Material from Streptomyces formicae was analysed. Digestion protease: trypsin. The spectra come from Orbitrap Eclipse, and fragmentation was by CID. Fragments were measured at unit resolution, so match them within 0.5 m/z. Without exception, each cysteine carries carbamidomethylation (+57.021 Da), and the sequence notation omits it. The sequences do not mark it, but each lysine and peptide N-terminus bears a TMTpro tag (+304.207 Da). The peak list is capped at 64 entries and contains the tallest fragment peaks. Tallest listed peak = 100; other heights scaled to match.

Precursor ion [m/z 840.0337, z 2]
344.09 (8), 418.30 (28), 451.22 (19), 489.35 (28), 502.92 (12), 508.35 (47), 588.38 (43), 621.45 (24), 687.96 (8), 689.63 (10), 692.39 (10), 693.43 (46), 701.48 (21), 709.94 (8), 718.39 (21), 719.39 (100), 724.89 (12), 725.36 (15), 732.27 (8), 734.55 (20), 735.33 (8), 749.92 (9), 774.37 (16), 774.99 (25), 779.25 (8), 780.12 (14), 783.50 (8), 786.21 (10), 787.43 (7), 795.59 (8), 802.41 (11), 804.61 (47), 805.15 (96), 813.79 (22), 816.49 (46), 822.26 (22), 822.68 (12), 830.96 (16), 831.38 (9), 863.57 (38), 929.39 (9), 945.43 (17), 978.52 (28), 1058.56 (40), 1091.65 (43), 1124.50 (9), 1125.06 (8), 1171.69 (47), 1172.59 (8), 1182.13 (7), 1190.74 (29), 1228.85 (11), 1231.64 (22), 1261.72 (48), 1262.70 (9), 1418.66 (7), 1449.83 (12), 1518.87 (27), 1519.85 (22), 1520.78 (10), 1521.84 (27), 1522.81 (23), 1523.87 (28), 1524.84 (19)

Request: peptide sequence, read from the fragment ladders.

The precursor m/z of 840.0337 at charge 2+ translates to a neutral mass of 1678.053 Da.

Take water plus a proton (19.018) as the start and read the y series from the C-terminus:
y1 451.22: +432.20 = K(+304.21)
y2 508.35: +57.13 = G
y3 621.45: +113.10 = L/I
y4 734.55: +113.10 = L/I
y5 863.57: +129.02 = E
y6 978.52: +114.95 = D
y7 1091.65: +113.13 = L/I
y8 1190.74: +99.09 = V
y9 1261.72: +70.98 = A
Mass difference, last y ion to MH+: 417.34 = L/I with the terminal +304.21

b ladder from the N-terminus, baseline proton = 1.007:
b1 418.30: +417.29 = L/I with the terminal +304.21
b2 489.35: +71.05 = A
b3 588.38: +99.03 = V
b4 701.48: +113.10 = L/I
b5 816.49: +115.01 = D
b6 945.43: +128.94 = E
b7 1058.56: +113.13 = L/I
b8 1171.69: +113.13 = L/I
b9 1228.85: +57.16 = G
Final b -> MH+ less water: 432.20 = K(+304.21)

The peptide LAVIDELLGK is the match, with a theoretical mass of 1678.053 Da. Note that the steps do not separate L from I.

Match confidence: secure, 99%
Annotation: y1 at 451.22, y2 at 508.35, y3 at 621.45, y4 at 734.55, y5 at 863.57, y6 at 978.52, y7 at 1091.65, y8 at 1190.74, y9 at 1261.72, b1 at 418.30, b2 at 489.35, b3 at 588.38, b4 at 701.48, b5 at 816.49, b6 at 945.43, b7 at 1058.56, b8 at 1171.69, b9 at 1228.85, precursor-H2O++ at 830.96, b8 13C at 1172.59, y9 13C at 1262.70